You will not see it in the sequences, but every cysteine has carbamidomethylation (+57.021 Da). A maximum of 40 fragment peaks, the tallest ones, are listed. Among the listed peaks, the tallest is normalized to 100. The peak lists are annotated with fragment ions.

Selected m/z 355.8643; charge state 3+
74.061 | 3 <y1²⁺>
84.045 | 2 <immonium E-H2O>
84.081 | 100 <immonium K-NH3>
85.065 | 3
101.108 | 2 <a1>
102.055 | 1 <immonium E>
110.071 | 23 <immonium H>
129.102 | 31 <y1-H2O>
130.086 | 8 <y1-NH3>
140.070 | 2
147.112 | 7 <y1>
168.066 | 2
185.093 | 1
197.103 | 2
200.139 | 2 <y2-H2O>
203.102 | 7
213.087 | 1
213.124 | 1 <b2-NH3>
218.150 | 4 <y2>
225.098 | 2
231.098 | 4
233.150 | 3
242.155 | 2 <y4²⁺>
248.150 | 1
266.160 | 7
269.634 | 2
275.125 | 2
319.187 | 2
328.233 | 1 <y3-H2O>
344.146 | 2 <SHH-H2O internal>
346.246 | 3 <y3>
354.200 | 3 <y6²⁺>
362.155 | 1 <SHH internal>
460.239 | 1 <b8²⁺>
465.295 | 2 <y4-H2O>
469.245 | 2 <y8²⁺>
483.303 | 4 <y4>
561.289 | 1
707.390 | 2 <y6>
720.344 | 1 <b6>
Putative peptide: KTESHHKAK 99%
PTMs: none
Elemental formula: C45H76N16O14
Mass error: -1.5 ppm
Intensity explained: 84%
Order not fixed by the main ion series: T2-E3, S4-H5

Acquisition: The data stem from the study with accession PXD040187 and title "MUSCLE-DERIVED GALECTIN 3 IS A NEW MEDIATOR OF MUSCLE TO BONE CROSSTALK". Sample: Mus musculus. Cell proteins acetone-precipitated, dissolved in urea, trypsin-digested, reduced with DTT, alkylated with IAA, C18 cleanup; C18 Hypersil Gold 90 min gradient; Q Exactive DDA top7, CID with ion-trap fragment spectra; spectral counting. Digest: trypsin. MS instrument: Q Exactive.